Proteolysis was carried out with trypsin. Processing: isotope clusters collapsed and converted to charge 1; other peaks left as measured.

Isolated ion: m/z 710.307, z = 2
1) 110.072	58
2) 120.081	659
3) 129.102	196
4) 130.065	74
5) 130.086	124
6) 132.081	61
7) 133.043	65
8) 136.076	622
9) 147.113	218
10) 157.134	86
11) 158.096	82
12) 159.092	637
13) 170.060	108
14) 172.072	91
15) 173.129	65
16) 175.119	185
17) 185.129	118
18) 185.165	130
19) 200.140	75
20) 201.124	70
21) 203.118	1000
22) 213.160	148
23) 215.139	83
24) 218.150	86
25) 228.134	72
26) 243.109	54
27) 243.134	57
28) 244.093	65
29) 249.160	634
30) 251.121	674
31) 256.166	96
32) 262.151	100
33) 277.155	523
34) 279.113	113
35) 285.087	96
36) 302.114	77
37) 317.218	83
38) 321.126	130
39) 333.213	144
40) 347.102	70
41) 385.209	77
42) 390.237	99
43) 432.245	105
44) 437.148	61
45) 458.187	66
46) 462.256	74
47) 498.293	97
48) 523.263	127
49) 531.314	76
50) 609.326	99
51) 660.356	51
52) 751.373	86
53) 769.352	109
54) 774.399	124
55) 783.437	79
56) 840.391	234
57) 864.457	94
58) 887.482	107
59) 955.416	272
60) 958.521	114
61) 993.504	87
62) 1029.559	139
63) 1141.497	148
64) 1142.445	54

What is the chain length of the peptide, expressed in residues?
It has 11 residues.

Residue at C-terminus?
Lysine [K].

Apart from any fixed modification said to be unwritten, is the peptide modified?
Affirmative: carbamidomethylation on C6.

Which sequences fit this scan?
{"FMWDAC[Carbamidomethyl]FESVK": 0.99}

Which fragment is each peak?
120.081 [F immonium] | 129.102 [y1-H2O] | 130.086 [y1-NH3] | 133.043 [C(cam) immonium] | 147.113 [y1] | 159.092 [W immonium] | 251.121 [a2] | 279.113 [b2] | 333.213 [y3] | 347.102 [int DAC[Carbamidomethyl]] | 437.148 [int C[Carbamidomethyl]FE] | 462.256 [y4] | 609.326 [y5] | 769.352 [y6] | 840.391 [y7] | 955.416 [y8] | 1141.497 [y9]